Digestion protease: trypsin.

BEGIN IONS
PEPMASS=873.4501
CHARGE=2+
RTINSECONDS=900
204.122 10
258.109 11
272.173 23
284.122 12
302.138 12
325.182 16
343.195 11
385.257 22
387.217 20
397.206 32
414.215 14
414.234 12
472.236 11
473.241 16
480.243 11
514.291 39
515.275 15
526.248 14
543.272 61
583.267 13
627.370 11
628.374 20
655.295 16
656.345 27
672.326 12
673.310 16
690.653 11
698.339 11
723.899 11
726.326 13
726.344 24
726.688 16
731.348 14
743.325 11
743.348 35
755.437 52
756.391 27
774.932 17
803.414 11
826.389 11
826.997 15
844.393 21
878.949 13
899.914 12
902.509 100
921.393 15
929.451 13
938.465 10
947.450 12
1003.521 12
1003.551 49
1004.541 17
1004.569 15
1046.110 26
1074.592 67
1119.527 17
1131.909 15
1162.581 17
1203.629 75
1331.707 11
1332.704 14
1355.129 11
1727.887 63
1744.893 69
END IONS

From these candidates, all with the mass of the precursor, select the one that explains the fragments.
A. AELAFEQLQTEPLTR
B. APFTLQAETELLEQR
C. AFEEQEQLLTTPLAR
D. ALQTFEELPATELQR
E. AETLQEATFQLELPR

Choose E, AETLQEATFQLELPR.

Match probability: 99%
What each peak is: 272.173 [y2], 385.257 [y3], 514.291 [y4], 755.437 [y6], 902.509 [y7], 1003.551 [y8], 1074.592 [y9], 1203.629 [y10], 1331.707 [y11], 302.138 [b3], 543.272 [b5], 672.326 [b6], 743.348 [b7], 844.393 [b8], 1119.527 [b10], 284.122 [b3-H2O], 397.206 [b4-H2O], 526.248 [b5-NH3], 655.295 [b6-NH3], 726.326 [b7-NH3], 826.389 [b8-H2O], 258.109 [int QE], 343.195 [int TLQ], 472.236 [int ETLQ], 1332.704 [y11 M+1]